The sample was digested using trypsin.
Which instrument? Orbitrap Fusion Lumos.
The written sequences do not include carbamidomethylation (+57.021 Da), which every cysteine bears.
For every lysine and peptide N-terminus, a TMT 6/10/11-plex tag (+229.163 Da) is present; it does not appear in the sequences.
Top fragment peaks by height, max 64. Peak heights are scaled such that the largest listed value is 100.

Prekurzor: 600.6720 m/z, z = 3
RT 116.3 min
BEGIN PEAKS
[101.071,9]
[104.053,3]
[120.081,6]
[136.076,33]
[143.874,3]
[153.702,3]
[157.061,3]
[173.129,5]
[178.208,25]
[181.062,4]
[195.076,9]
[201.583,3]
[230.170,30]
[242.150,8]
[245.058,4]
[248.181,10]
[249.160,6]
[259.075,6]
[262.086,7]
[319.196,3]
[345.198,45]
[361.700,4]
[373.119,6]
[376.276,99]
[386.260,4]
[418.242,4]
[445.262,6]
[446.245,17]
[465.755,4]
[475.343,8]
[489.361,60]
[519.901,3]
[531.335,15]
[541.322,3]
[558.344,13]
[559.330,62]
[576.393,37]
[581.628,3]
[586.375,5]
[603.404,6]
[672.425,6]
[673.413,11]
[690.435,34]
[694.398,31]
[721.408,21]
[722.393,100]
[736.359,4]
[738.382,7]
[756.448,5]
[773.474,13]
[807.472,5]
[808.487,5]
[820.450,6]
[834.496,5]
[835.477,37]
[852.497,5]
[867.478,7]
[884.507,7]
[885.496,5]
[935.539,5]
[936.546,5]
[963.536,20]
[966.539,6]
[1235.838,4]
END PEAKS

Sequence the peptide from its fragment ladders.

Charge 3+ and m/z 600.6720 put the neutral mass of the precursor at 1798.994 Da.

y series, C-terminal end first, starting from the mass of water plus a proton (19.018):
y1 376.276: +357.258 = K(+229.16)
y2 489.361: +113.085 = L/I
y3 576.393: +87.032 = S
y4 690.435: +114.042 = N
Step from the last y ion to MH+: 1109.57 = a gap that this step does not resolve

From the N-terminus, the b series, with one proton (1.007) as its origin:
b1 345.198: +344.191 = maybe D, after taking off the terminal +229.16
b2 446.245: +101.047 = T
b3 559.330: +113.085 = L/I
b4 722.393: +163.063 = Y
b5 835.477: +113.084 = L/I
b6 963.536: +128.059 = Q

b 963.536 plus y 690.435 differs from the neutral mass plus two protons by 147.04 = M(+15.99)

From these steps alone: [344.191]TLYLQM[Oxidation]NSLK. L = Leu or Ile.

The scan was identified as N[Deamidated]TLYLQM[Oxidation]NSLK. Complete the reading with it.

The gap of 344.191 is [TMT6plex]-N[Deamidated], calculated 344.190.
Total: 1798.990 Da calculated, 1798.994 Da from the precursor.

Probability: 85%
Next best: N[Deamidated]TIYLQM[Oxidation]NSLK (15%)
Annotated peaks, taking the likeliest candidate: y1 376.276 | y2 489.361 | y3 576.393 | y4 690.435 | b1 345.198 | b2 446.245 | b3 559.330 | b4 722.393 | b5 835.477 | b6 963.536 | y4-H2O 672.425 | y4-NH3 673.413 | y5-CH4SO 773.474 | y5-NH3 820.450 | b3-H2O 541.322 | a3 531.335 | a4 694.398 | a6 935.539 | internal LQ 242.150 | internal M[Oxidation]N 262.086 | imm(Q) 101.071 | imm(M) 104.053 | imm(Y) 136.076 | cleaved tag 230.170 | a6 iso1 936.546